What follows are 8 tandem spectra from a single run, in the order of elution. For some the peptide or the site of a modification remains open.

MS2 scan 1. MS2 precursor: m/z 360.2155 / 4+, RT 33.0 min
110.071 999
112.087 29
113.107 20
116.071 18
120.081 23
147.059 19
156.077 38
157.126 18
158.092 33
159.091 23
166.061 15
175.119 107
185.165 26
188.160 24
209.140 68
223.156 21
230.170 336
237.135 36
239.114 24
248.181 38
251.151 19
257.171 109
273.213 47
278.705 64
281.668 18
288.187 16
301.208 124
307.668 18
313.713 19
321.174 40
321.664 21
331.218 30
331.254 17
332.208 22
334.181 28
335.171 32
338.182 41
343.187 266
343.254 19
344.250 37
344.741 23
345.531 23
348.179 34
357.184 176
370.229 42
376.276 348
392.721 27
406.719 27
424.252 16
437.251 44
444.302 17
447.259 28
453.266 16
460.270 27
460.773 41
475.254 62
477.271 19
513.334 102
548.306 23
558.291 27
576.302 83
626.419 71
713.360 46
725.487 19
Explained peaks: imm(H) 110.071, y1 376.276, tag ion 230.170, b4^2 357.184, b1 301.208, y2^2 257.171, y2 513.334, b3 576.302, y3 626.419, int HV-CO 209.140, b2 475.254, a1 273.213, b4 713.360, int THV 338.182, int HV 237.135, b4-H2O^2 348.179, a2 447.259, b5^2 406.719, b3-H2O 558.291, int TH 239.114, a3 548.306, int LH-CO 223.156, y4 725.487, int LH 251.151, y3^2 313.713, y5^3 288.187
Candidate peptides: {"[+229.1629]-AC[+71.0371]THVLHK[+229.1629]": "90%"}
From protein: RING finger protein 214 (RNF214, Q8ND24)
Taxon: Homo sapiens

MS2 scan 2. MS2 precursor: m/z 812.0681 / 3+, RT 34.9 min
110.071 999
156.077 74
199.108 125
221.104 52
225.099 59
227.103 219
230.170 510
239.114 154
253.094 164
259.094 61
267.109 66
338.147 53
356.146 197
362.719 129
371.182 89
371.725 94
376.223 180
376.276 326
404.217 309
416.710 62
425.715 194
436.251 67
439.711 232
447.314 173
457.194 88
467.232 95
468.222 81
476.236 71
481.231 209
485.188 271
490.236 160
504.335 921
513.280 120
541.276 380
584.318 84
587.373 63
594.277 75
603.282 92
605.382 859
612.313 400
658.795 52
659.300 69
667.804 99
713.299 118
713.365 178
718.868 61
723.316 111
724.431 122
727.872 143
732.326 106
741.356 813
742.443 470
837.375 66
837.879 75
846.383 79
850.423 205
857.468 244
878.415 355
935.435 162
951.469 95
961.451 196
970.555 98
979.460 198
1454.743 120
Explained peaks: imm(H) 110.071, y3 504.335, y4 605.382, b4 741.356, tag ion 230.170, y5 742.443, b3 612.313, b2 541.276, b5 878.415, y1 376.276, b1 404.217, int PEEE 485.188, y6 857.468, b5^2 439.711, int PE 227.103, b6-H2O^2 481.231, a5 850.423, b6 979.460, int PEE 356.146, b6-H2O 961.451, a1 376.223, a4 713.365, y2 447.314, int DH 253.094, b6^2 490.236, int HT 239.114, y11^2 727.872, y5-H2O^2 362.719, int TP 199.108, y5-H2O 724.431, a2 513.280, y11 1454.743, int PEEEID 713.299, b10-H2O^2 723.316, b10^2 732.326, b9^2 667.804, y7 970.555, a6 951.469, y5^2 371.725, b8^2 603.282, b4^2 371.182, int TPEE 457.194, a3 584.318, b12^2 846.383, b12-H2O^2 13C 837.879, b8-H2O^2 594.277, b9-H2O^2 13C 659.300, int EH 267.109, b12-H2O^2 837.375, y4-H2O 587.373, y11-H2O^2 718.868, int EE 259.094, int DH-CO 225.099, int HAE 338.147, int HT-H2O 221.104, b9-H2O^2 658.795
Candidate peptides: {"[+229.1629]-C[+71.0371]HAEHTPEEEIDHTGAK[+229.1629] via the M+1 peak": "90%"}
From protein: Heat shock 70 kDa protein 4L (HSPA4L, O95757)
Taxon: Homo sapiens

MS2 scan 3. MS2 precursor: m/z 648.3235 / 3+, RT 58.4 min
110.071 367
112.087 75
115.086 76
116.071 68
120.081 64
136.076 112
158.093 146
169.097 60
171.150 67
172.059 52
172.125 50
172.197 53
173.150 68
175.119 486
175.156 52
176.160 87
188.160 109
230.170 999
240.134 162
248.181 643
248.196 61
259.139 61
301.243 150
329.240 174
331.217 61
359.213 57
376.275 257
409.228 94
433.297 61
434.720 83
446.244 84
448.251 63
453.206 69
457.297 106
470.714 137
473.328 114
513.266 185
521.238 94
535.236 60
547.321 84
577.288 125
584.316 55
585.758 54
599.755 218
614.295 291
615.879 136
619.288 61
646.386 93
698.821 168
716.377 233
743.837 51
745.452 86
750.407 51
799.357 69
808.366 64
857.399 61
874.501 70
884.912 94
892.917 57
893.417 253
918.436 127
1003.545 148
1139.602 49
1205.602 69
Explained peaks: tag ion 230.170, y1 175.119, y11^2 614.295, b5 716.377, y9^2 513.266, b1 329.240, a1 301.243, y1-NH3 158.093, b7 918.436, b2 457.297, y6 646.386, y7 745.452, y5 547.321, imm(R-NH3) 112.087, y8 874.501, y15-NH3^2 799.357, y4 448.251, y2-NH3 259.139, y14^2 743.837
Candidate peptides: {"[+229.1629]-VQGSDSDEEVVVATTR with a sodium ion in place of a proton (+21.982 Da); the site is not settled": "90%"}
From protein: Valine--tRNA ligase (VARS1, P26640)
Taxon: Homo sapiens

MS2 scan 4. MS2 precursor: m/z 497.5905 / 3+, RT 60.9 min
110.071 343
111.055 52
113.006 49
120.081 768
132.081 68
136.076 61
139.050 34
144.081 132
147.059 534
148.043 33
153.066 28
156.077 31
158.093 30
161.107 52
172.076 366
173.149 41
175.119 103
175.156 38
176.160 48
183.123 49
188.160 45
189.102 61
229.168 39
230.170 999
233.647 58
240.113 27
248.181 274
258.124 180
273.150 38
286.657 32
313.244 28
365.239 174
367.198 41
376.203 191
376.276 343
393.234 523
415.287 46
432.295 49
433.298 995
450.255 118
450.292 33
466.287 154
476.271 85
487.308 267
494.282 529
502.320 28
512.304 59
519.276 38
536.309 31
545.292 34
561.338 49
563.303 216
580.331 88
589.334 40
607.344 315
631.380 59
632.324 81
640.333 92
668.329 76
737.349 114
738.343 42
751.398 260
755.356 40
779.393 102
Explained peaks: tag ion 230.170, y2 433.298, imm(F) 120.081, b2 494.282, b1 393.234, y1 376.276, y3 607.344, a1 365.239, a2 466.287, b4 737.349, a3 640.333, b2-H2O 476.271, b3 668.329, imm(Y) 136.076, y2-H2O 415.287, y3-H2O 589.334
Candidate peptides: {"[+229.1629]-YTC[+71.0371]S[-18.0106]FC[+71.0371]GK[+229.1629]": "35%", "something unlisted": "65%"}

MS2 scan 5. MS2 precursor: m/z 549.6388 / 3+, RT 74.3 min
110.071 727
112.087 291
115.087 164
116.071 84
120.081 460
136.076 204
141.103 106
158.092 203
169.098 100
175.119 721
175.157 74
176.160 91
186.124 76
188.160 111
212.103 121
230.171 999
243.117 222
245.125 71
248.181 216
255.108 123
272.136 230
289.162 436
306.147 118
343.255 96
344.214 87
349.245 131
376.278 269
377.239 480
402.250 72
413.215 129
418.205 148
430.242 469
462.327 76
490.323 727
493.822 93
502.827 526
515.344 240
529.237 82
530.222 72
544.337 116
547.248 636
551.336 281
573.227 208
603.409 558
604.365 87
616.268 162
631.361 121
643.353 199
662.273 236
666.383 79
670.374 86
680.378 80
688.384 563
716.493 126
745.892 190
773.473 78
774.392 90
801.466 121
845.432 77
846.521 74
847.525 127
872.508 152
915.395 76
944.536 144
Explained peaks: tag ion 230.171, y1 175.119, b5 688.384, y4 430.242, imm(R-NH3) 112.087, y1-NH3 158.092, y6 643.353, b7 872.508, y4-NH3 413.215, b4 631.361, b6 801.466, y7 774.392, b1 344.214, b5-H2O 670.374, a6 773.473, y8 845.432, y2-NH3 245.125
Candidate peptides: {"[+229.1629]-NSLSGIAMNVPASR via the M+1 peak": "99%"}
Elemental formula: C66[13C]4H121N20[15N]O22S
Bonds covered: 8 of 13
From protein: Ubinuclein-2 (UBN2, Q6ZU65)
Taxon: Homo sapiens

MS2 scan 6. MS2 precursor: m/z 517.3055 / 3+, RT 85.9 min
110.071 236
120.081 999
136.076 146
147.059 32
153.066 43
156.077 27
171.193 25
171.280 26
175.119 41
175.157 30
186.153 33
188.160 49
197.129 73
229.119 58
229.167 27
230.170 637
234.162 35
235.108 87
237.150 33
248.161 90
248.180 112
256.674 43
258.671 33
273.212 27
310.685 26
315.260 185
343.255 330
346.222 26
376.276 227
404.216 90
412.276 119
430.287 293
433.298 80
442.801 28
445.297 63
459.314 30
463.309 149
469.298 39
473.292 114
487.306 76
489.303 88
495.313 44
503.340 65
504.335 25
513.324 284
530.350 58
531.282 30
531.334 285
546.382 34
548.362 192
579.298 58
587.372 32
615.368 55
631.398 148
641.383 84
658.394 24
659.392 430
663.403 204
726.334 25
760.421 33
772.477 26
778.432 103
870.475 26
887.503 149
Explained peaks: imm(F) 120.081, tag ion 230.170, b4 659.392, b1 343.255, b2 430.287, b3 531.334, b3-H2O 513.324, y1 376.276, y4 663.403, a1 315.260, b6 887.503, a4 631.398, b2-H2O 412.276, y5 778.432, b4-H2O 641.383, a3 503.340, y2 445.297, int LD 229.119, y5-H2O 760.421, y3^2 258.671, b6-NH3 870.475, b5 772.477
Candidate peptides: {"[+229.1629]-ISTQLDFAS[-18.0106]K[+229.1629]": "65%", "something unlisted": "35%"}

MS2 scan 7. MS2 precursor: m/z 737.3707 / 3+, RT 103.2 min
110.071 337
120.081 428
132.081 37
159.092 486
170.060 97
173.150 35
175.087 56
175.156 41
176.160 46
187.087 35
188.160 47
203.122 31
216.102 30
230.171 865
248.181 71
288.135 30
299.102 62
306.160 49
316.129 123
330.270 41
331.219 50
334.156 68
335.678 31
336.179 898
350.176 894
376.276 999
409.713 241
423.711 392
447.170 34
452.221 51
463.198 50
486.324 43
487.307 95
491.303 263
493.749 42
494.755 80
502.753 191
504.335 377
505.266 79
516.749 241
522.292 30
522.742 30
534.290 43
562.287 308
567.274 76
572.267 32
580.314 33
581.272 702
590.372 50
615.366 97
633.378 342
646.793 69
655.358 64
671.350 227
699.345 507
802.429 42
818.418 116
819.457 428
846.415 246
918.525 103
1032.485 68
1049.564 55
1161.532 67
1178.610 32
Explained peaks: y1 376.276, b4^2 350.176, tag ion 230.171, b7^2 581.272, b4 699.345, imm(W) 159.092, y4 819.457, imm(F) 120.081, b5^2 423.711, y2 504.335, y3 633.378, imm(H) 110.071, b3 562.287, b5 846.415, b6^2 516.749, a4 671.350, int WE 316.129, a5 818.418, y5 918.525, y3-H2O 615.366, y2-NH3 487.307, b2 505.266, b8^2 646.793, int FW 334.156, b6 1032.485, b7 1161.532, y6 1049.564, b1 331.219, int FWE 463.198, int FW-CO 306.160, a3 534.290, y2-H2O 486.324, y4-NH3 802.429, int WEM 447.170, y7 1178.610, b7-H2O^2 572.267, int WE-CO 288.135
Candidate peptides: {"[+229.1629]-TC[+71.0371]GHFWEMVWEQK[+229.1629]": "90%"}
From protein: Tyrosine-protein phosphatase non-receptor type 1 (PTPN1, P18031)
Taxon: Homo sapiens

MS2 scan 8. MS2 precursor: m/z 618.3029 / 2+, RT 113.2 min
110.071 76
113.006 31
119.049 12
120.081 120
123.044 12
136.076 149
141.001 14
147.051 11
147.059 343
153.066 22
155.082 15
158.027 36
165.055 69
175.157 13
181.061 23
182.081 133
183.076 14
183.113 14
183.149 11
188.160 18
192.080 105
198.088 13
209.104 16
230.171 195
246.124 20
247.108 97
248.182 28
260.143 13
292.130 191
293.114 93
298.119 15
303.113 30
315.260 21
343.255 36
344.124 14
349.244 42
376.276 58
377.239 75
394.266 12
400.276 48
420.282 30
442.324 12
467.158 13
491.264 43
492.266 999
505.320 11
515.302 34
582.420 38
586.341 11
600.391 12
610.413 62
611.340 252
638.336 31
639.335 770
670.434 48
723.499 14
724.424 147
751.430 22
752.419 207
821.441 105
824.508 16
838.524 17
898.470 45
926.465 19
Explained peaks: b2 492.266, b3 639.335, a3 611.340, b4 752.419, tag ion 230.171, y2-H2O 292.130, imm(Y) 136.076, a4 724.424, y1 182.081, imm(F) 120.081, y2-NH3 293.114, b1 377.239, a5 898.470, a1 349.244, int C[+71.0371]Q 303.113, b5 926.465, y3-NH3 467.158
Candidate peptides: {"[+229.1629]-FDFLC[+71.0371]QY": "80%", "something unlisted": "20%"}

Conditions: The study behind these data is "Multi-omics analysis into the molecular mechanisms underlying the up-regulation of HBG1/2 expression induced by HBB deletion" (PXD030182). The origin of the sample is Homo sapiens. The sample: strain: HUDEP2; material: cells; mixed conditions: wild type and HBB knockout. The protease here was trypsin. Measured on LTQ Orbitrap (HCD).